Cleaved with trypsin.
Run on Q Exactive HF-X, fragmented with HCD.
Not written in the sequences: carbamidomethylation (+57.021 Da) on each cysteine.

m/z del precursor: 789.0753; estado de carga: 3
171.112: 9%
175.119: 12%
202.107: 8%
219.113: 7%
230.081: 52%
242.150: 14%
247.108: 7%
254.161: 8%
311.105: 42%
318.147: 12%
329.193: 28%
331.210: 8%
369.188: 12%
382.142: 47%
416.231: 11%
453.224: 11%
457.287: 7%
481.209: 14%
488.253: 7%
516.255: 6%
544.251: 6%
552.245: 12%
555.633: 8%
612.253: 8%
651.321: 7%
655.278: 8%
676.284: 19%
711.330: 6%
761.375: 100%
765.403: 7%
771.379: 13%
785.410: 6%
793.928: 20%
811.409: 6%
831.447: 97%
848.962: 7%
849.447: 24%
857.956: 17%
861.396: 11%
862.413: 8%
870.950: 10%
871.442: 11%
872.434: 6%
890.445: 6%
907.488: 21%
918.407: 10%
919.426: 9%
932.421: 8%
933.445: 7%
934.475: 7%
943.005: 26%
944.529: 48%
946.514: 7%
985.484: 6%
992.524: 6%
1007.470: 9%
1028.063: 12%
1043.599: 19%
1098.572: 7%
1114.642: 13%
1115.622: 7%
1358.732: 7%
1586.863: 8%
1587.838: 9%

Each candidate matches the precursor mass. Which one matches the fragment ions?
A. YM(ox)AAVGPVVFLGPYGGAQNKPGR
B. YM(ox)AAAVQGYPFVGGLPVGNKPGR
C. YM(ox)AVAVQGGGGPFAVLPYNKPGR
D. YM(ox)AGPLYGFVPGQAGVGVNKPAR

C fits best. Matched b and y ion counts: 9 for A, 7 for B, 23 for C and 5 for D.

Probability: 99%
Fragment matches: 175.12: y1+, 329.19: y3+, 457.29: y4+, 831.45: y7+, 416.23: y7++, 944.53: y8+, 1043.60: y9+, 1114.64: y10+, 1358.73: y12+, 765.40: y15++, 1586.86: y16+, 793.93: y16++, 857.96: y17++, 907.49: y18++, 943.01: y19++, 992.52: y20++, 1028.06: y21++, 311.11: b2+, 382.14: b3+, 481.21: b4+, 552.25: b5+, 651.32: b6+, 1007.47: b11+, 785.41: y16-NH3++, 849.45: y17-NH3++, 247.11: b2-CH4SO+, 318.15: b3-CH4SO+, 488.25: b5-CH4SO+, 761.38: b7-H2O+, 932.42: b10-H2O+, 171.11: internal-AV, 219.11: internal-FA, 242.15: internal-AVA